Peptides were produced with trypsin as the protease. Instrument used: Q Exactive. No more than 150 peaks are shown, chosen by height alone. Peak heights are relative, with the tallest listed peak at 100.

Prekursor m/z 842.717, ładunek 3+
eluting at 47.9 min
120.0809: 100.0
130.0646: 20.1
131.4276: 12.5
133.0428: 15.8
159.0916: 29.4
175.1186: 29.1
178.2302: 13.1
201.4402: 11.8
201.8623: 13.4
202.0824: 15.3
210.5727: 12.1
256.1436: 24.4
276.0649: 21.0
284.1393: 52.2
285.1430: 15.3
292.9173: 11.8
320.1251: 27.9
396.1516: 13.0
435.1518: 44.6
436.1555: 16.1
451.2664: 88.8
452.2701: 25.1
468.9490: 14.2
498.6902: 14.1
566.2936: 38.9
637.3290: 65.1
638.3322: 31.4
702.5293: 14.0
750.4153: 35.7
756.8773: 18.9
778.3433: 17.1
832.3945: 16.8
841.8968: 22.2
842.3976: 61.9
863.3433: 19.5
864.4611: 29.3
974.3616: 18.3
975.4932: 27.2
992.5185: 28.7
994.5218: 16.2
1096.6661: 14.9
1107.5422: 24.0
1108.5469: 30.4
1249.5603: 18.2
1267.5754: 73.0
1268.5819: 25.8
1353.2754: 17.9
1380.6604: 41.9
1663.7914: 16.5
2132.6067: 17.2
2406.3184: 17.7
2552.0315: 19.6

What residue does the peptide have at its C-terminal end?
Residue: arginine (R).

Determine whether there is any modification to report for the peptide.
Yes, record carbamidomethylation on C12.

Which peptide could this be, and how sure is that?
DGFDISNNPWIC[+57.0215]DQNLADLYR (99%)

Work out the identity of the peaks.
imm. F: 120.0809
imm. C(cam): 133.0428
imm. W: 159.0916
y1: 175.1186
internal SN: 202.0824
internal PW-CO: 256.1436
internal C[+57.0215]D: 276.0649
internal PW: 284.1393
internal PW isotope: 285.1430
b3: 320.1251
b4: 435.1518
b4 isotope: 436.1555
y3: 451.2664
y3 isotope: 452.2701
y4: 566.2936
y5: 637.3290
y5 isotope: 638.3322
y6: 750.4153
y13(2+): 832.3945
y7: 864.4611
y8-NH3: 975.4932
y8: 992.5185
y9: 1107.5422
y9 isotope: 1108.5469
y10-H2O: 1249.5603
y10: 1267.5754
y10 isotope: 1268.5819
y11: 1380.6604
y13: 1663.7914